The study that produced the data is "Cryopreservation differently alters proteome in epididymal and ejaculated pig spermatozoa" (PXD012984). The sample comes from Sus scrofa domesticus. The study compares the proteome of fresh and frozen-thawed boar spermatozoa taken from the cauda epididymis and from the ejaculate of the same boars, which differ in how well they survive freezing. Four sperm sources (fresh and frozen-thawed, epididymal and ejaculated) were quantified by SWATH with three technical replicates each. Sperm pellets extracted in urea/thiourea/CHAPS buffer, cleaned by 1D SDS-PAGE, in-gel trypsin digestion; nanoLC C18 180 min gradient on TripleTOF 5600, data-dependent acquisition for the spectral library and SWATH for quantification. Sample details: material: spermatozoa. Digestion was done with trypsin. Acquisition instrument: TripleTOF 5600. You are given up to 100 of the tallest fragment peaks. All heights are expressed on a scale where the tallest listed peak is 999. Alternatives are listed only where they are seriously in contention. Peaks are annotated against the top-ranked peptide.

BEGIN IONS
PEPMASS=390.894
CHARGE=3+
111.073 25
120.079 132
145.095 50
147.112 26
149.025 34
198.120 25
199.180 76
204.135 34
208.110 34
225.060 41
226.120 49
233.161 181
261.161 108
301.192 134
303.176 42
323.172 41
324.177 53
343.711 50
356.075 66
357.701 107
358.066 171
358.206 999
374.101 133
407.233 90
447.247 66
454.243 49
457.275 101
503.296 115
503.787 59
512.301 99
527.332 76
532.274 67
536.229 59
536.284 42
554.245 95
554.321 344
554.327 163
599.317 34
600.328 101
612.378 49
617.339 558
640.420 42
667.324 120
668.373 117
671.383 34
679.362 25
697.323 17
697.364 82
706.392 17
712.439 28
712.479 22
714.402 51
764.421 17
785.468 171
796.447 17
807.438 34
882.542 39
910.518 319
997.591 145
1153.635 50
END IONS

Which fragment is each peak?
m/z 358.21: y4
m/z 617.34: b5
m/z 910.52: y9
m/z 233.16: a2
m/z 554.33: y6
m/z 301.19: y3
m/z 120.08: imm. F
m/z 668.37: y7
m/z 503.30: b4
m/z 261.16: b2
m/z 357.70: b6++
m/z 457.28: y5
m/z 512.30: y10++
m/z 407.23: b7++
m/z 697.36: b6-NH3
m/z 447.25: y9-NH3++
m/z 503.79: b10-H2O++
m/z 714.40: b6
m/z 454.24: internal-NKNP
m/z 204.14: y2
m/z 147.11: y1
m/z 796.45: b7-NH3

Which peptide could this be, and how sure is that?
1. FLNKNPVGPGK, 99%

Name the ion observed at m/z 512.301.
Assignment for m/z 512.301: y10++, i.e. the last 10 residues (LNKNPVGPGK), charge 2+.

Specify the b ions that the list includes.
b2, b4, b5, b6 and b7.